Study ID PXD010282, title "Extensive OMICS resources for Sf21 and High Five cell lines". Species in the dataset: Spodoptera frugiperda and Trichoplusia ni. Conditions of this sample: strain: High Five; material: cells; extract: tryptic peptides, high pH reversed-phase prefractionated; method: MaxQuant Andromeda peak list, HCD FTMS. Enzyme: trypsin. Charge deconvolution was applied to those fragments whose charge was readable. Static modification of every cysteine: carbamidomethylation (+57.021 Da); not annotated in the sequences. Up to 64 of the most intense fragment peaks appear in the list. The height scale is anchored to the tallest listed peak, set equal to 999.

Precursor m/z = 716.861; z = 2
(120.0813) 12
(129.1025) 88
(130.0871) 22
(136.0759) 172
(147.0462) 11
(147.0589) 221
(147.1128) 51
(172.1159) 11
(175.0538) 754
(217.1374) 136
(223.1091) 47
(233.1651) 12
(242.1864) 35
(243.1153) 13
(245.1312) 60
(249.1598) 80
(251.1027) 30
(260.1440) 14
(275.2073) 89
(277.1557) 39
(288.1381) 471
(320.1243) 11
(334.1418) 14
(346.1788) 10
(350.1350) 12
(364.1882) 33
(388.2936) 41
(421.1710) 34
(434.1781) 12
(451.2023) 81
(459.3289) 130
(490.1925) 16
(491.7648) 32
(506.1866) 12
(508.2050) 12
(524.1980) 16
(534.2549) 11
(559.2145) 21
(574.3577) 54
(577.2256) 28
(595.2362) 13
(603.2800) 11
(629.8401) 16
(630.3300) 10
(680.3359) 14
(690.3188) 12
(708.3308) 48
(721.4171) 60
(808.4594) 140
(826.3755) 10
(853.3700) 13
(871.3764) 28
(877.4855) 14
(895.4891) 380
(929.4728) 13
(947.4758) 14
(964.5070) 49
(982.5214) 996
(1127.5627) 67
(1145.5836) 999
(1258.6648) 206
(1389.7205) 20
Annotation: y1 +K at 147.11 | y2 +K at 275.21 | y3 +L at 388.29 | y4 +A at 459.33 | y5 +D at 574.36 | y6 +F at 721.42 | y7 +S at 808.46 | y8 +S at 895.49 | y9 +S at 982.52 | y9^2 at 491.76 | y10 +Y at 1145.58 | y11 +L at 1258.66 | y11^2 at 629.84 | b1 +(+43.01)-M at 175.05 | b2 +L at 288.14 | b3 +Y at 451.20 | y1-18 at 129.10 | y1-17 at 130.09 | y8-18 at 877.49 | y9-18 at 964.51 | y10-18 at 1127.56 | a1 at 147.06 | a2 at 260.14 | internal YS-28 at 223.11 | internal LK at 242.19 | internal LY-28 at 249.16 | internal YS at 251.10 | internal LY at 277.16 | internal FDA at 334.14 | internal LYS-18 at 346.18 | internal SFD at 350.14 | internal LYS at 364.19 | internal SFDA at 421.17 | imm. F at 120.08 | imm. Y at 136.08
Peptide matches:
1) (+43.01)-MLYSSSFDALKK - high, 90%
PTMs: carbamylation on the N-terminus
Calculated mass: 1431.7068 Da
Neutral mass: 1431.707 Da